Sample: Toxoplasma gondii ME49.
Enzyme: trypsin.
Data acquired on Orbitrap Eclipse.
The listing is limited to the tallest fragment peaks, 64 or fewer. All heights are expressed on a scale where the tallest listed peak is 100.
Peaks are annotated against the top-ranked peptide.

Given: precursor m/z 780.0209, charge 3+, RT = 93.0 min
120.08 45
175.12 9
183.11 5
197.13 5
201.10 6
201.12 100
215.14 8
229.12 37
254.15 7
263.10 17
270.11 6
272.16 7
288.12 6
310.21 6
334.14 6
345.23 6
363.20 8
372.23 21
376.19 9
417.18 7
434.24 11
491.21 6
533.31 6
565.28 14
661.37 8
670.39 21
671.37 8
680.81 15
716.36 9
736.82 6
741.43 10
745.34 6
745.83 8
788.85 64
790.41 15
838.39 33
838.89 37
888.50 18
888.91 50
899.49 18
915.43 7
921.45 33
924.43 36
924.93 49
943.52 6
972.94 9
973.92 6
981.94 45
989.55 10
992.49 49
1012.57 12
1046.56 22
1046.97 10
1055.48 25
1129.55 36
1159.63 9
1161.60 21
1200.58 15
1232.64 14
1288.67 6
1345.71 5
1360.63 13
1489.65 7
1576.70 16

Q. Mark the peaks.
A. 120.08 immonium F, 175.12 y1, 201.12 a2, 229.12 b2, 254.15 internal ATV-H2O, 263.10 internal FD, 272.16 internal ATV, 288.12 internal DAT, 334.14 internal FDA, 363.20 y3, 376.19 b3, 434.24 y4, 491.21 b4, 533.31 y5, 565.28 y10²⁺, 661.37 y6, 680.81 y12²⁺, 736.82 y13-NH3²⁺, 745.34 y13²⁺, 788.85 y14²⁺, 790.41 y7, 838.39 y15²⁺, 838.89 y15²⁺ M+1, 888.91 y16²⁺, 915.43 y17-H2O²⁺, 921.45 y8, 924.43 y17²⁺, 924.93 y17²⁺ M+1, 972.94 y18-H2O²⁺, 981.94 y18²⁺, 992.49 y9, 1046.97 y19-NH3²⁺, 1055.48 y19²⁺, 1129.55 y10, 1200.58 y11, 1360.63 y12, 1489.65 y13, 1576.70 y14

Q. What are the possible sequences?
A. DLFDATVSEC[Carbamidomethyl]AHAMEQVASTR
How sure: 0.99

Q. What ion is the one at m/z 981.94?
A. At m/z 981.94 the ion is y18²⁺, which denotes the last 18 residues (DATVSECAHAMEQVASTR), charge 2+.

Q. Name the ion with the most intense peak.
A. What appears at m/z 201.12 is a2, namely the first 2 residues (DL), charge 1+, minus CO.